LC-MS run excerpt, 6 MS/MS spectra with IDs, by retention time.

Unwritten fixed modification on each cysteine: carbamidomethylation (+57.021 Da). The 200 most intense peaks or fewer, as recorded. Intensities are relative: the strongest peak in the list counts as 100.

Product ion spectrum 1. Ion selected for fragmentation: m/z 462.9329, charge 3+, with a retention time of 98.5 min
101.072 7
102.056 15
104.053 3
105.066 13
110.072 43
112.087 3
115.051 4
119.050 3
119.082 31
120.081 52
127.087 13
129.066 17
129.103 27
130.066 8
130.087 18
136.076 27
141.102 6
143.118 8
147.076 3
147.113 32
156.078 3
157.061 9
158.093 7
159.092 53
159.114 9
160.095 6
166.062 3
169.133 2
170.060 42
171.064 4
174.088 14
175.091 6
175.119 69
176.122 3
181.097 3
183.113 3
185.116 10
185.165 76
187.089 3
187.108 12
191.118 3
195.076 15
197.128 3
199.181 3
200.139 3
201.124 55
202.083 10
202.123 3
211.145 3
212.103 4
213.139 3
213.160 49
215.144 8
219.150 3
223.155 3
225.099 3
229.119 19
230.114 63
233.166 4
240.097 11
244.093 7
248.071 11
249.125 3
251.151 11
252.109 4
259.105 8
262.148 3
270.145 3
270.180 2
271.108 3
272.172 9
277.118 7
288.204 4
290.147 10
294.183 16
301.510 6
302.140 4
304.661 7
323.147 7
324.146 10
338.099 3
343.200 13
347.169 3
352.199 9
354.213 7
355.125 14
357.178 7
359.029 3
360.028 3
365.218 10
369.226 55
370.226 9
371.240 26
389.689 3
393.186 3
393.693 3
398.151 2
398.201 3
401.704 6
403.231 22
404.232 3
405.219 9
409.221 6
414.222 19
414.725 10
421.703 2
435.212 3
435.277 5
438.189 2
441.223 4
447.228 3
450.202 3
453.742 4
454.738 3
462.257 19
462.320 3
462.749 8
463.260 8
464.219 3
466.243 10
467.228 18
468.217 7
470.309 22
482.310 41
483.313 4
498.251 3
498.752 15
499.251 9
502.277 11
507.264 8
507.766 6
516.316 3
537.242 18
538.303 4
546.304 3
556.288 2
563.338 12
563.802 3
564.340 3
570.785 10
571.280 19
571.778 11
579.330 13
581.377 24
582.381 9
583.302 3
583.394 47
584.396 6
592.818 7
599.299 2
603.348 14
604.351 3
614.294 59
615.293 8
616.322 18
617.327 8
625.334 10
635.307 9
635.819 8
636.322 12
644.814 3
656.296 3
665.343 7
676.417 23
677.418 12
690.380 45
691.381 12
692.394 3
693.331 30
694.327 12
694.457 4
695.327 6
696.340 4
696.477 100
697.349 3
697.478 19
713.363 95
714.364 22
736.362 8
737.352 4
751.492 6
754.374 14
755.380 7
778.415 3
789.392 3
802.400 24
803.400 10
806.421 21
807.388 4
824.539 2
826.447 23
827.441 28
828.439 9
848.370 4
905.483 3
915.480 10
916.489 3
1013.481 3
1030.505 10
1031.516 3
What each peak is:
  175.12 y1 +R
  272.17 y2 +P
  369.23 y3 +P
  185.12 y3++
  482.31 y4 +L
  581.38 y5 +V
  694.46 y6 +L
  251.15 b2 +IH
  212.10 b4++ +GD
  537.24 b5 +N
  693.33 b7 +VG
  347.17 b7++
  806.42 b8 +L
  905.48 b9 +V
  158.09 y1-NH3
  352.20 y3-NH3
  789.39 b8-NH3
  223.16 a2
  665.34 a7
  110.07 imm. H
  112.09 imm. R-NH3
  176.12 y1 iso1
  370.23 y3 iso1
  483.31 y4 iso1
  582.38 y5 iso1
Peptide call: IHGDNVGLVLPPR - confident

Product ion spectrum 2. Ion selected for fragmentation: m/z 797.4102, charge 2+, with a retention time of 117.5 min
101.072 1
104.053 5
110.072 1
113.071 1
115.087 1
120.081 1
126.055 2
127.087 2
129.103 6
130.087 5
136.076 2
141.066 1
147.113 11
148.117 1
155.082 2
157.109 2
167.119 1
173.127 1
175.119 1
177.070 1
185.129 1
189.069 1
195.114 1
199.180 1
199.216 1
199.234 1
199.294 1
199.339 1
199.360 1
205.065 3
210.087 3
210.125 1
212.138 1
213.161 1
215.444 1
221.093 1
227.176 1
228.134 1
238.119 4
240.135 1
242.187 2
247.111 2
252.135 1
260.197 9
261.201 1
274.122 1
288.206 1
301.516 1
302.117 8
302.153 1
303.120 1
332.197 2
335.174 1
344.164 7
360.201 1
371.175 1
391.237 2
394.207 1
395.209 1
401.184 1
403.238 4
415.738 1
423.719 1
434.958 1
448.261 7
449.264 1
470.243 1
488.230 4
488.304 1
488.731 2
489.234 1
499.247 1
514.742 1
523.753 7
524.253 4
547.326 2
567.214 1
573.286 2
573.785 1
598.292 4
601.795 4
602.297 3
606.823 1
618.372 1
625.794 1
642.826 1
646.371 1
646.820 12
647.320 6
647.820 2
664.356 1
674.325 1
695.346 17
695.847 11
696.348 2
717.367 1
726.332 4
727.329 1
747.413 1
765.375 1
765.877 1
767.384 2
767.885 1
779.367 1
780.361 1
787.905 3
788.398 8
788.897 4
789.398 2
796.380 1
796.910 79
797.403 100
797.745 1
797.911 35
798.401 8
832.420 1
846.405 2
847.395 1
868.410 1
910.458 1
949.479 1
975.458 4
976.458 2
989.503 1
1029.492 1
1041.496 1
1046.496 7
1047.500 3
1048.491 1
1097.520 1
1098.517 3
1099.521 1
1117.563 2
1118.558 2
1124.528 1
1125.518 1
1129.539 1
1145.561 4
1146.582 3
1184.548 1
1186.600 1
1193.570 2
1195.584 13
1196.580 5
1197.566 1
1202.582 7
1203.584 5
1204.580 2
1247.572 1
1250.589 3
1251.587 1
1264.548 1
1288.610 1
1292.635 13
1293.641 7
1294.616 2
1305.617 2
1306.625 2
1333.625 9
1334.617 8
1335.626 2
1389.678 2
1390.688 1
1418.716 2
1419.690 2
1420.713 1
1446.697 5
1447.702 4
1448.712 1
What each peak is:
  147.11 y1 +K
  260.20 y2 +L
  391.24 y3 +M
  448.26 y4 +G
  547.33 y5 +V
  618.37 y6 +A
  747.41 y7 +E
  717.37 b6
  846.41 b7 +E
  975.46 b8 +E
  488.23 b8++
  1046.50 b9 +A
  523.75 b9++
  1145.56 b10 +V
  573.29 b10++
  1202.58 b11 +G
  601.80 b11++
  1333.63 b12 +M
  1446.70 b13 +L
  129.10 y1-H2O
  130.09 y1-NH3
  242.19 y2-H2O
  1418.72 y13-H2O
  1419.69 y13-NH3
  514.74 b9-H2O++
  1117.56 a10
  787.91 precursor-H2O++
  788.40 precursor-NH3++
  796.91 precursor++
  189.07 int. GM
  228.13 int. AVG
  302.15 int. GML
  104.05 imm. M
  136.08 imm. Y
  148.12 y1 iso1
  261.20 y2 iso1
  449.26 y4 iso1
  488.73 b8++ iso1
  489.23 b8++ iso2
  524.25 b9++ iso1
  573.79 b10++ iso1
  602.30 b11++ iso1
  788.90 precursor-NH3++ iso1
  789.40 precursor-NH3++ iso2
  976.46 b8 iso1
  1047.50 b9 iso1
  1118.56 a10 iso1
  1203.58 b11 iso1
  1204.58 b11 iso2
  1334.62 b12 iso1
  1335.63 b12 iso2
  1447.70 b13 iso1
  1448.71 b13 iso2
Peptide call: RPSYNVEEAVGMLK isolated at M+1 - confident

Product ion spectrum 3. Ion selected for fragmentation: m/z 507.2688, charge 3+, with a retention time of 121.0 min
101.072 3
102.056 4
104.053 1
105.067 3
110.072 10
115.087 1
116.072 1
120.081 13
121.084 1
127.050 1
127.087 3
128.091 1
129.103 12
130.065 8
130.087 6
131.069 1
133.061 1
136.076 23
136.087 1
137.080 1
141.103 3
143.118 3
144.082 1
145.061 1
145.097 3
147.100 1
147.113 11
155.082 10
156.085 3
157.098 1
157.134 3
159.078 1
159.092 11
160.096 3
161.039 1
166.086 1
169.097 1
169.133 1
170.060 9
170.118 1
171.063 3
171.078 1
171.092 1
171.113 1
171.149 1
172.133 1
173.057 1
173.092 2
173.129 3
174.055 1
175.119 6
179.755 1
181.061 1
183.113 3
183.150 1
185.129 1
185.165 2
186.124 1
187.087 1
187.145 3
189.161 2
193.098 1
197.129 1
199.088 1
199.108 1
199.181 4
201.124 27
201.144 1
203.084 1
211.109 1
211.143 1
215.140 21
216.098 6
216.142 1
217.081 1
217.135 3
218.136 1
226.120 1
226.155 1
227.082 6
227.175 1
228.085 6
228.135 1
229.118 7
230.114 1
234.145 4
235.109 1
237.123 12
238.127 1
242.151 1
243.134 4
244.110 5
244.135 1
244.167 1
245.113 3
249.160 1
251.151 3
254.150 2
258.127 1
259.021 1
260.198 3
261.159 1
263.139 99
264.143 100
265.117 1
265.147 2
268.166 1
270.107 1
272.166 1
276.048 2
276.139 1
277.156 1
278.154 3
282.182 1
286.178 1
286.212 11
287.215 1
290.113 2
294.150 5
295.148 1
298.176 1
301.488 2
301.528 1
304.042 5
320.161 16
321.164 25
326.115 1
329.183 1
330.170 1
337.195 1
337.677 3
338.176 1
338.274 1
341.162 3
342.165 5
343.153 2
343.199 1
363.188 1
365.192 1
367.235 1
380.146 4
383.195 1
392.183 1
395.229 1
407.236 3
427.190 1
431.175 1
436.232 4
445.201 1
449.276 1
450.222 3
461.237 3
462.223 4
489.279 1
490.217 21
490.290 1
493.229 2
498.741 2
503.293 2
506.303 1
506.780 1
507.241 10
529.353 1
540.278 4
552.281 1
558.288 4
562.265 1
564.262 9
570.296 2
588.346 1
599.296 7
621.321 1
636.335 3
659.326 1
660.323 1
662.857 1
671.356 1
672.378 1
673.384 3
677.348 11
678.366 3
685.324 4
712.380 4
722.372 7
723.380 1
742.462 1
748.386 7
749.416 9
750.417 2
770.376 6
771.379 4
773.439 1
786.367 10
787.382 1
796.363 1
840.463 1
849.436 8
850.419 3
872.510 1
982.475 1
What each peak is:
  147.11 y1 +K
  234.15 y2 +S
  363.19 y3 +E
  450.22 y4 +S
  564.26 y5 +N
  677.35 y6 +L
  748.39 y7 +A
  849.44 y8 +T
  216.10 b2 +SQ
  329.18 b3 +L
  558.29 b6 +SAA
  129.10 y1-H2O
  130.09 y1-NH3
  173.09 y3-H2O++
  660.32 y6-NH3
  330.17 y6-H2O++
  540.28 b6-H2O
  101.07 imm. Q
  102.06 imm. E
Peptide call: SQLSAAITALNSESK - fairly confident

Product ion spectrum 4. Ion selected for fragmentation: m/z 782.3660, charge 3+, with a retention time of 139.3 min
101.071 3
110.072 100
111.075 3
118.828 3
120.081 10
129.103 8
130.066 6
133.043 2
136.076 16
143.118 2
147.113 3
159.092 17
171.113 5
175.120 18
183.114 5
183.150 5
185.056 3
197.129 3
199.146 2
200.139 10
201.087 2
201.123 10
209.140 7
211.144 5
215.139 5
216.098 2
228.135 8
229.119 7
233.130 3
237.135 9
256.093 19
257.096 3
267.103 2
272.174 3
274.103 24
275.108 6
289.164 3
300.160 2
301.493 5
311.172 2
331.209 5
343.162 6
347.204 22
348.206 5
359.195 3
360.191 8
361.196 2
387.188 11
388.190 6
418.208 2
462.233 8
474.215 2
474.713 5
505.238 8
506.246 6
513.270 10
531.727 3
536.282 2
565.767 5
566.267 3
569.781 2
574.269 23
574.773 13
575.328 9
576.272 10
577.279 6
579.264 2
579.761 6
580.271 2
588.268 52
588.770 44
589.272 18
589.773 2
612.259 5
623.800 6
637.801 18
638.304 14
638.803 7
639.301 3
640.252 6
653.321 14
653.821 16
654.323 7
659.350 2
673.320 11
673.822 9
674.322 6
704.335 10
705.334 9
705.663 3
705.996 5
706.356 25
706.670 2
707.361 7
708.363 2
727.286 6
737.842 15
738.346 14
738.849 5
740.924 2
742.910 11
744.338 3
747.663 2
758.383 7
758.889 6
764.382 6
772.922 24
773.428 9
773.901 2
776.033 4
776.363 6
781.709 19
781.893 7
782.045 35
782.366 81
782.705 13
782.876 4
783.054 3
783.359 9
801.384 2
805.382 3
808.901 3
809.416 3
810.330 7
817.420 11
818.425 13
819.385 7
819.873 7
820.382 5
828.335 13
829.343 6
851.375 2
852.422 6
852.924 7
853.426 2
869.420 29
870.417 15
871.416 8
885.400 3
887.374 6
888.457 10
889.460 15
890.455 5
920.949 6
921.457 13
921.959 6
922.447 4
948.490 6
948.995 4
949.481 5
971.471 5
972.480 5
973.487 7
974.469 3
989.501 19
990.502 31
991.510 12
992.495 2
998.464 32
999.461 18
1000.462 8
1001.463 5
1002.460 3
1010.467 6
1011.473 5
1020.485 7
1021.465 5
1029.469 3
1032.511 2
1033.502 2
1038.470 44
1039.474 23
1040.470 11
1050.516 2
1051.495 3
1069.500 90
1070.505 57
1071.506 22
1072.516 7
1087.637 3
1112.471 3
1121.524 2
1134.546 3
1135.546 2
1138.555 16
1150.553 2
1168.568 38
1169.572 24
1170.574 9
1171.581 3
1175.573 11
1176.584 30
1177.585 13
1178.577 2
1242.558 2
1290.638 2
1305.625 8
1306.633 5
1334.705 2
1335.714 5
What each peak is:
  175.12 y1 +R
  347.20 y3 +TA
  462.23 y4 +D
  706.36 y6 +ML
  869.42 y7 +Y
  998.46 y8 +E
  1069.50 y9 +A
  1168.57 y10 +V
  1305.63 y11 +H
  653.32 y11++
  758.38 y13++ +PI
  852.42 y15++ +ST
  920.95 y16++ +H
  705.66 y18+++ +NC
  229.12 b2 +LD
  343.16 b3 +N
  640.25 b5 +CH
  727.29 b6 +S
  828.34 b7 +T
  1038.47 b9 +PI
  588.27 b10++ +H
  637.80 b11++ +V
  673.32 b12++ +A
  737.84 b13++ +E
  1051.50 y9-H2O
  1150.55 y10-H2O
  576.27 y10-NH3++
  810.33 b7-H2O
  579.26 b10-H2O++
  579.76 b10-NH3++
  201.12 a2
  612.26 a5
  776.03 precursor-NH3+++
  143.12 int. VA-CO
  171.11 int. VA
  183.15 int. PI-CO
  201.09 int. AE
  209.14 int. HV-CO
  211.14 int. PI
  237.14 int. HV
  348.21 int. PIH
  110.07 imm. H
  133.04 imm. C(cam)
  136.08 imm. Y
  111.08 imm. H iso1
  588.77 b10++ iso1
  589.27 b10++ iso2
  589.77 b10++ iso3
  638.30 b11++ iso1
  638.80 b11++ iso2
  639.30 b11++ iso3
  653.82 y11++ iso1
  654.32 y11++ iso2
  673.82 b12++ iso1
  674.32 b12++ iso2
  706.00 y18+++ iso1
  707.36 y6 iso1
  708.36 y6 iso2
  738.35 b13++ iso1
  738.85 b13++ iso2
  758.89 y13++ iso1
  776.36 precursor-NH3+++ iso1
  829.34 b7 iso1
  852.92 y15++ iso1
  853.43 y15++ iso2
  870.42 y7 iso1
  871.42 y7 iso2
  921.46 y16++ iso1
  921.96 y16++ iso2
  999.46 y8 iso1
  1000.46 y8 iso2
  1001.46 y8 iso3
  1039.47 b9 iso1
  1040.47 b9 iso2
  1070.51 y9 iso1
  1071.51 y9 iso2
  1072.52 y9 iso3
  1169.57 y10 iso1
  1170.57 y10 iso2
  1171.58 y10 iso3
  1306.63 y11 iso1
Peptide call: LDNCHSTPIHVAEYMLDTAR isolated at M+2 - confident

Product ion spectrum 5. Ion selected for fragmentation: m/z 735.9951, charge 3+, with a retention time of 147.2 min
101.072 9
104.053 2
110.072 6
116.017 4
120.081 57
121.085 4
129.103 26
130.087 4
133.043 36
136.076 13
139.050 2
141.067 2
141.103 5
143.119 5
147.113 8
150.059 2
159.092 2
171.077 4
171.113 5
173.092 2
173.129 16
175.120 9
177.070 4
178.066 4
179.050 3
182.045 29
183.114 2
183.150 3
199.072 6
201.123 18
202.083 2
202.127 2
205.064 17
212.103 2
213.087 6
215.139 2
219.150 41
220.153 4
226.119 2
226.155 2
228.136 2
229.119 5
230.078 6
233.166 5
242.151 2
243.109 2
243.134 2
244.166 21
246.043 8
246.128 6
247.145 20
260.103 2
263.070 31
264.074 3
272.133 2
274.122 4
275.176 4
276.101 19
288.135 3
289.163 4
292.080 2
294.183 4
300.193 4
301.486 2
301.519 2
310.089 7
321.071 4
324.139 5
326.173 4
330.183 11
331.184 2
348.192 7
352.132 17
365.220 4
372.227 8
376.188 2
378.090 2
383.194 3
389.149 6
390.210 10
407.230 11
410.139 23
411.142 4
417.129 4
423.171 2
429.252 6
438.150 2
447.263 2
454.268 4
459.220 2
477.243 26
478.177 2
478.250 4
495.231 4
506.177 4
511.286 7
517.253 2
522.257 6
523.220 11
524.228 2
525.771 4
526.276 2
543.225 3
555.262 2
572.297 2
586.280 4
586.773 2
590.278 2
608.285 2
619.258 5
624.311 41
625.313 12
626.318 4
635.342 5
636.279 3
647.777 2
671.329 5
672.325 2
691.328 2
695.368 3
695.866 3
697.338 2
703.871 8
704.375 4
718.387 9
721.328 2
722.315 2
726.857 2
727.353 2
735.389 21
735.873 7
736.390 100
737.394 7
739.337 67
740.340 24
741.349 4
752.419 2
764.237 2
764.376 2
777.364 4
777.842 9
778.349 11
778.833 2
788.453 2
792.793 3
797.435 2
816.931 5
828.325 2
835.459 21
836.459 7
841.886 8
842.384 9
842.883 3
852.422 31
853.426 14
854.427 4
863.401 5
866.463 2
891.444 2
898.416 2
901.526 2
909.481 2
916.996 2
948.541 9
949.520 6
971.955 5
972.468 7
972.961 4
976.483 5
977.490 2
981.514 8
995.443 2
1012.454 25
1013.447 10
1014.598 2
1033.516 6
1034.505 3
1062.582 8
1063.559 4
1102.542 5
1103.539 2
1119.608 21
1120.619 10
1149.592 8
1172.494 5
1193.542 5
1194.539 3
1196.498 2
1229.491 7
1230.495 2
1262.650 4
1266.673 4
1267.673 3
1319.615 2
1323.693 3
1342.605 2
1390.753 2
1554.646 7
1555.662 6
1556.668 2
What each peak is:
  175.12 y1 +R
  289.16 y2 +N
  390.21 y3 +T
  477.24 y4 +S
  624.31 y5 +F
  739.34 y6 +D
  852.42 y7 +L
  1012.45 y8 +C
  1172.49 y9 +C
  777.84 y13++
  841.89 y14++ +K
  971.96 y16++ +FL
  263.07 b2 +DM(ox)
  410.14 b3 +F
  523.22 b4 +L
  863.40 b7 +KPD
  976.48 b8 +L
  517.25 b9++ +G
  1193.54 b10 +C
  272.13 y2-NH3
  721.33 y6-H2O
  722.32 y6-NH3
  199.07 b2-CH4SO
  495.23 a4
  326.17 int. PDL
  376.19 int. LDF
  378.09 int. GCC
  383.19 int. PDLG
  389.15 int. CLD
  454.27 int. LKPD
  543.23 int. PDLGC
  104.05 imm. M
  120.08 imm. F
  133.04 imm. C(cam)
  121.09 imm. F iso1
  264.07 b2 iso1
  411.14 b3 iso1
  478.25 y4 iso1
  524.23 b4 iso1
  625.31 y5 iso1
  626.32 y5 iso2
  740.34 y6 iso1
  741.35 y6 iso2
  778.35 y13++ iso1
  842.38 y14++ iso1
  842.88 y14++ iso2
  853.43 y7 iso1
  854.43 y7 iso2
  977.49 b8 iso1
  1194.54 b10 iso1
Peptide call: DM(ox)FLKPDLGCCLDFSTNR isolated at M+1 - confident

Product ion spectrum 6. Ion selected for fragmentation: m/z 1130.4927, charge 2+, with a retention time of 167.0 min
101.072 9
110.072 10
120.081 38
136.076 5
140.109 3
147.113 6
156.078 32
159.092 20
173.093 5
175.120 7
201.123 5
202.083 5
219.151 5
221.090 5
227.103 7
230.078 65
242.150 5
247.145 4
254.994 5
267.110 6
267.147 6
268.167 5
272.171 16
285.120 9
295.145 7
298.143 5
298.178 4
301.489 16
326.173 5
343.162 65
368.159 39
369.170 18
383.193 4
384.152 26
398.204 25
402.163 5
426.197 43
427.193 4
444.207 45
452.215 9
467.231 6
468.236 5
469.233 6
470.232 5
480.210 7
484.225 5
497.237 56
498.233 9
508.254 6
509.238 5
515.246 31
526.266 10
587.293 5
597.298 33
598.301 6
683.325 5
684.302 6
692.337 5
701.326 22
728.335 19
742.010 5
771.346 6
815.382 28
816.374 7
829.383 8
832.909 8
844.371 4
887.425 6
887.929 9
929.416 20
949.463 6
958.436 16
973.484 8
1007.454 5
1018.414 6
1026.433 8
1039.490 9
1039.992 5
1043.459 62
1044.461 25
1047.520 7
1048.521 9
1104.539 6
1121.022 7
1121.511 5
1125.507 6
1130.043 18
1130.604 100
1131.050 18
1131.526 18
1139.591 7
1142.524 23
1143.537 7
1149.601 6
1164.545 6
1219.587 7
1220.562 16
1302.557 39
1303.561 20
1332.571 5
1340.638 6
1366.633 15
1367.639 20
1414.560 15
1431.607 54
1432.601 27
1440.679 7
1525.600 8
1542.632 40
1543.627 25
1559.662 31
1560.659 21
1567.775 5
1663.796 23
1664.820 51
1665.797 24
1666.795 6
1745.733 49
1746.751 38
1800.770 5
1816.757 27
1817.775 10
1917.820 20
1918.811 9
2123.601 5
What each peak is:
  156.08 y1 +H
  285.12 y2 +E
  398.20 y3 +L
  526.27 y4 +Q
  597.30 y5 +A
  728.34 y6 +M
  815.38 y7 +S
  929.42 y8 +N
  1043.46 y9 +N
  1142.52 y10 +V
  1302.56 y11 +C
  1431.61 y12 +E
  1559.66 y13 +Q
  1745.73 y14 +W
  1816.76 y15 +A
  1917.82 y16 +T
  230.08 b2 +ND
  343.16 b3 +I
  444.21 b4 +T
  515.25 b5 +A
  701.33 b6 +W
  829.38 b7 +Q
  958.44 b8 +E
  267.11 y2-H2O
  508.25 y4-H2O
  509.24 y4-NH3
  1026.43 y9-NH3
  1125.51 y10-NH3
  1414.56 y12-NH3
  1542.63 y13-NH3
  1007.45 y17-NH3++
  426.20 b4-H2O
  497.24 b5-H2O
  683.33 b6-H2O
  684.30 b6-NH3
  202.08 a2
  173.09 int. TA
  242.15 int. QL
  101.07 imm. Q
  110.07 imm. H
  159.09 imm. W
  598.30 y5 iso1
  1044.46 y9 iso1
  1143.54 y10 iso1
  1303.56 y11 iso1
  1432.60 y12 iso1
  1543.63 y13-NH3 iso1
  1560.66 y13 iso1
  1746.75 y14 iso1
  1817.78 y15 iso1
  1918.81 y16 iso1
Peptide call: NDITAWQECVNNSMAQLEH - confident

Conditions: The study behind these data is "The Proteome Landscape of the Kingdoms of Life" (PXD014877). Automated in-StageTip (PreOmics iST) lysis, reduction and alkylation at 95 °C, trypsin/LysC digestion; eukaryotic peptides fractionated into 8 high-pH reversed-phase fractions; nanoLC on uPAC micropillar columns, label-free DDA on Q Exactive HF-X. Experimental condition: organism: Gallus gallus; fraction: high-pH fraction 7. The peptides come from proteins digested with trypsin. Fragmentation = HCD.